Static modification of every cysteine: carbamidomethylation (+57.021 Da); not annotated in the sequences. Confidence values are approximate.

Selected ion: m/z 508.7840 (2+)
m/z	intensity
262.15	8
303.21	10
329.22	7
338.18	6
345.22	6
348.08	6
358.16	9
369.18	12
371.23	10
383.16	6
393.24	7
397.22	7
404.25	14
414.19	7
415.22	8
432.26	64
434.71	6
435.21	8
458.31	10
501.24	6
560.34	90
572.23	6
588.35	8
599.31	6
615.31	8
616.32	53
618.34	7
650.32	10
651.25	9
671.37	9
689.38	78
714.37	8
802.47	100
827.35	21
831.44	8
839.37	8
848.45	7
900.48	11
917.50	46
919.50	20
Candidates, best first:
* VDIQ[Deamidated]GVTVGK | confident, 99%
Mods: deamidation on Q4
Elemental formula: C44H77N11O16
Matched intensity: 51%
Bonds covered: 6 of 9
Taxon: Caulobacter vibrioides
Neutral mass: 1015.553 Da
Residues the ladder does not order: G5-V6, V8-K10
Fragment matches:
| m/z | ion |
|---|---|
| 303.21 | y3 |
| 404.25 | y4 |
| 560.34 | y6 |
| 689.38 | y7 |
| 802.47 | y8 |
| 917.50 | y9 |
| 714.37 | b7 |
| 671.37 | y7-H2O |
| 900.48 | y9-NH3 |
| 358.16 | internal DIQ[Deamidated] |

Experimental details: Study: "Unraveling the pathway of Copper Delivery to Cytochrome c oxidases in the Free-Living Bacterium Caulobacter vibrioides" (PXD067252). Species: Caulobacter vibrioides NA1000. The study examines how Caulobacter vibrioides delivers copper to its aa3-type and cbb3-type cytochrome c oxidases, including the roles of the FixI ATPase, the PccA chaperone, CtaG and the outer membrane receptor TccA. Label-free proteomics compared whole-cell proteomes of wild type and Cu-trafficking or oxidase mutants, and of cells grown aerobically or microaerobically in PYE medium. Recorded for this sample: strain: NA1000; material: whole cells. Protease for the digest: trypsin. Measured on timsTOF Pro.